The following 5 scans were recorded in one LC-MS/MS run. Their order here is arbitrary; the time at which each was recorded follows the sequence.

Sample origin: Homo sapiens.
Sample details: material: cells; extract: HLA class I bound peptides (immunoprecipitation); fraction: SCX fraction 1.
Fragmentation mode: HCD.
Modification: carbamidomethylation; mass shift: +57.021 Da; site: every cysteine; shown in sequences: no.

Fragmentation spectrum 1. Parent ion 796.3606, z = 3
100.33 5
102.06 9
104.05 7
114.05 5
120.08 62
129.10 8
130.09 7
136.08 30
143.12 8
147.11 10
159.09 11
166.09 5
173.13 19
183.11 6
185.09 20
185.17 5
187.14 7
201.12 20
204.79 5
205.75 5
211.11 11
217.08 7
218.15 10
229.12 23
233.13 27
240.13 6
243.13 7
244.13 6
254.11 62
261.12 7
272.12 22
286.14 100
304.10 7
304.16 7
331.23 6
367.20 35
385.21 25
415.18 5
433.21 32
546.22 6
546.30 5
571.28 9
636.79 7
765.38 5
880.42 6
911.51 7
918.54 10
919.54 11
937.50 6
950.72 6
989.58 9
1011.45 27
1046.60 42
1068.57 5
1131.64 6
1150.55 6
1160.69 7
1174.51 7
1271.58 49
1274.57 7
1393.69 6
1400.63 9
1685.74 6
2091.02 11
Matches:
  [Acetyl]-AASLWMGDLEPYMDENFISR | firm, 99%
Peaks accounted for: 102.06 imm E | 104.05 imm M | 114.05 b1 | 120.08 imm F | 136.08 imm Y | 159.09 imm W | 173.13 internal SL-CO | 183.11 internal SL-H2O | 185.09 b2 | 201.12 internal SL | 229.12 internal DL | 233.13 internal PY-CO | 243.13 internal LE | 244.13 a3 | 254.11 b3-H2O | 261.12 internal PY | 272.12 b3 | 286.14 internal GDL | 304.10 internal MGD | 367.20 b4-H2O | 385.21 b4 | 415.18 internal GDLE | 571.28 b5 | 765.38 y6 | 880.42 y7 | 1011.45 y8 | 1174.51 y9 | 1271.58 y10 | 1400.63 y11 | 1685.74 y14
Retention time: 248.9 min

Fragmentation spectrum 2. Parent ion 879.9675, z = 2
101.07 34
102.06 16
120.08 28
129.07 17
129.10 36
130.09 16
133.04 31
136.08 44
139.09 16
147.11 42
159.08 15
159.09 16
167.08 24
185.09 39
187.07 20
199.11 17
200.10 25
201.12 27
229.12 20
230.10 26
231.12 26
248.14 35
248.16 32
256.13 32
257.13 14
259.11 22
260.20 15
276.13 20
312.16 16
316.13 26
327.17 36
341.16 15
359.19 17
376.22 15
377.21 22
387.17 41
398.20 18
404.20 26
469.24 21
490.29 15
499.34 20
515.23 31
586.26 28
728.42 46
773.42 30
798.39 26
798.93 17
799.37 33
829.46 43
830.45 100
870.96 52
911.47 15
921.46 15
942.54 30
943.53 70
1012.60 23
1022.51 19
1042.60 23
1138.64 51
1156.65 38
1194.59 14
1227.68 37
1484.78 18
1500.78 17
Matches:
  QFGAQANVIGPWIQ[Deamidated]TK | firm, 99%
Peaks accounted for: 101.07 a1 | 120.08 imm F | 129.07 internal GA | 129.10 y1-H2O | 130.09 y1-NH3 | 147.11 y1 | 159.09 imm W | 200.10 internal AQ | 248.14 a2 | 248.16 y2 | 257.13 internal GAQ | 259.11 b2-NH3 | 276.13 b2 | 316.13 b3-NH3 | 359.19 y3-H2O | 377.21 y3 | 387.17 b4-NH3 | 404.20 b4 | 490.29 y4 | 515.23 b5-NH3 | 586.26 b6-NH3 | 773.42 y6 | 798.39 b8-H2O | 799.37 b8-NH3 | 830.45 y7 | 870.96 p-H2O++ | 943.53 y8 | 1042.60 y9 | 1138.64 y10-H2O | 1156.65 y10 | 1227.68 y11
Retention time: 204.0 min

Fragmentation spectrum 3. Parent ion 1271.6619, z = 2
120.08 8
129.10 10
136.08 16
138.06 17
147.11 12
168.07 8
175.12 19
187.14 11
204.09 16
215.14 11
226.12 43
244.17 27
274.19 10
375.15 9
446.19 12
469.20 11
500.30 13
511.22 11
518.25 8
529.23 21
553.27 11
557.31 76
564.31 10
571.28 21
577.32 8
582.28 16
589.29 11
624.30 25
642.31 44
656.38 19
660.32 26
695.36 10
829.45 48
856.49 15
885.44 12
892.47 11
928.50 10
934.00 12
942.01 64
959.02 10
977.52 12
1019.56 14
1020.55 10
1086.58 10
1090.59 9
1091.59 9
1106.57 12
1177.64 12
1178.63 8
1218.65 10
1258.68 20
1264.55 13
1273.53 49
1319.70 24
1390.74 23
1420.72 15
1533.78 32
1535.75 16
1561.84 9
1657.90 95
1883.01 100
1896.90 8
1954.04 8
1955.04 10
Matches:
  TLSTDAAPQPGLATQAYSLVGPEVR | firm, 99%
Peaks accounted for: 136.08 imm Y | 175.12 y1 | 187.14 a2 | 215.14 b2 | 226.12 internal PQ | 274.19 y2 | 375.15 internal STDA | 518.25 b5 | 557.31 y5 | 564.31 internal PQPGLA | 571.28 b6-H2O | 589.29 b6 | 642.31 b7-H2O | 656.38 y6 | 660.32 b7 | 829.45 y16++ | 856.49 y8 | 885.44 b9 | 942.01 y18++ | 977.52 y19++ | 1019.56 y9 | 1090.59 y10 | 1091.59 y10 iso1 | 1218.65 y11 | 1319.70 y12 | 1390.74 y13 | 1657.90 y16 | 1883.01 y18 | 1954.04 y19 | 1955.04 y19 iso1
Retention time: 205.2 min

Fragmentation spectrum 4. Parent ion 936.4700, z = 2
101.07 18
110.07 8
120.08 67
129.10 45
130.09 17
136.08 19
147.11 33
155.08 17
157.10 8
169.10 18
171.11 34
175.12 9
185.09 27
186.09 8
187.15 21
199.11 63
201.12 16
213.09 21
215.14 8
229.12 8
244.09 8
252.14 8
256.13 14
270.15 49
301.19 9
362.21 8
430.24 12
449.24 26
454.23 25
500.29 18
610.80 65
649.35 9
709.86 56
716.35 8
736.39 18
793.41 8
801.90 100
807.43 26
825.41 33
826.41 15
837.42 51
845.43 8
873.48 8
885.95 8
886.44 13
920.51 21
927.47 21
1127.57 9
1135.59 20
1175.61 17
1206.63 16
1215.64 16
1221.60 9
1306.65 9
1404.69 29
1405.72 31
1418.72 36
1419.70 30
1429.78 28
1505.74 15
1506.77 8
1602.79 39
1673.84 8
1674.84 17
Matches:
  TPAPSPDASQLASSLSSQK | firm, 99%
Peaks accounted for: 101.07 imm Q | 129.10 y1-H2O | 130.09 y1-NH3 | 147.11 y1 | 157.10 internal PS-CO | 169.10 internal PA | 171.11 a2 | 185.09 internal PS | 199.11 b2 | 201.12 internal SL | 213.09 internal PD | 252.14 b3-H2O | 256.13 internal APS | 270.15 b3 | 362.21 y3 | 449.24 y4 | 454.23 b5 | 649.35 y6 | 709.86 y14++ | 736.39 y7 | 801.90 y16++ | 807.43 y8 | 837.42 y17++ | 885.95 y18++ | 920.51 y9 | 927.47 p-H2O++ | 1135.59 y11 | 1206.63 y12 | 1405.72 b15-H2O | 1418.72 y14 | 1505.74 y15 | 1602.79 y16 | 1673.84 y17
Retention time: 135.5 min

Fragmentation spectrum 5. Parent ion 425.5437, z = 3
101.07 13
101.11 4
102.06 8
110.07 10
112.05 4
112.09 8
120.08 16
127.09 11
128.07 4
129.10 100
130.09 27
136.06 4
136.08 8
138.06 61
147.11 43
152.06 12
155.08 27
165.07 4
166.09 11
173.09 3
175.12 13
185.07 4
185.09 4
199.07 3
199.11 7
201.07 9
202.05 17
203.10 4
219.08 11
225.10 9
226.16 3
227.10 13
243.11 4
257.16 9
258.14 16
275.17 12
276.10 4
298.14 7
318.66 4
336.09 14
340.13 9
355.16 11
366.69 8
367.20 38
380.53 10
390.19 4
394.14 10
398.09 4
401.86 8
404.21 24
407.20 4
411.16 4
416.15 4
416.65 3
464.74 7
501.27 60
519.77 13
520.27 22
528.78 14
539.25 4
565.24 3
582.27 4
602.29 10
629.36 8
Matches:
  AM[Oxidation]QNNAKPEQK | firm, 99%
Peaks accounted for: 101.07 imm Q | 101.11 imm K | 102.06 imm E | 129.10 y1-H2O | 130.09 y1-NH3 | 147.11 y1 | 155.08 b2-CH4SO | 201.07 b2-H2O | 219.08 b2 | 257.16 y2-H2O | 258.14 y2-NH3 | 275.17 y2 | 355.16 internal PEQ | 401.86 y10+++ | 404.21 y3 | 464.74 y8++ | 501.27 y4 | 519.77 y9-H2O++ | 520.27 y9-NH3++ | 528.78 y9++ | 582.27 b6-CH4SO | 602.29 y10++ | 629.36 y5
Retention time: 8.0 min